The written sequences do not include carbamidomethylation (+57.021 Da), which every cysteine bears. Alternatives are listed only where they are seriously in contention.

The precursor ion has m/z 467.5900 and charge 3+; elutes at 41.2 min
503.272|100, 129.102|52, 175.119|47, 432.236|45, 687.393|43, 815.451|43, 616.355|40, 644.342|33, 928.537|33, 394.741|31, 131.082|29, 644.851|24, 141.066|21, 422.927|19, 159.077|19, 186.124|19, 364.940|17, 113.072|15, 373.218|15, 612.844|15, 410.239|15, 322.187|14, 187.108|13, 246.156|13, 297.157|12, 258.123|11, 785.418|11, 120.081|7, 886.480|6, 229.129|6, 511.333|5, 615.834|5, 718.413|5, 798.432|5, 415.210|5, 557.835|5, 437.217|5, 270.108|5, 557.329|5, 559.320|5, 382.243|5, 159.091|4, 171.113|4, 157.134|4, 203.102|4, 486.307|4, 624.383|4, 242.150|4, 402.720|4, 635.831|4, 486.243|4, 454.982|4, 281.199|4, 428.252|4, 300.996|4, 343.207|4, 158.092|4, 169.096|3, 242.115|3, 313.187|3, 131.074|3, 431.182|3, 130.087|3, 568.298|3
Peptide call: GTEGKIQAIAWAR (high, 90%)
PTMs: none
Precursor error: -6.4 ppm
Matched intensity: 59%
Precursor neutral mass: 1399.748 Da
Peak assignments: 131.08 (a2), 141.07 (b2-H2O), 158.09 (y1-NH3), 159.08 (b2), 159.09 (imm(W)), 175.12 (y1), 186.12 (internal-GK), 229.13 (y2-NH3), 242.15 (internal-IQ), 246.16 (y2), 258.12 (internal-AW), 270.11 (b3-H2O), 313.19 (internal-IQA), 415.21 (y3-NH3), 428.25 (internal-EGKI), 432.24 (y3), 486.24 (y4-NH3), 503.27 (y4), 557.33 (y10++), 557.84 (y10++ iso1), 612.84 (y11-H2O++), 616.36 (y5), 687.39 (y6), 785.42 (b8), 798.43 (y7-NH3), 815.45 (y7), 928.54 (y8)

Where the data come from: The biological material was derived from Homo sapiens. The protein sample was treated with trypsin for digestion. Fragmentation method: HCD.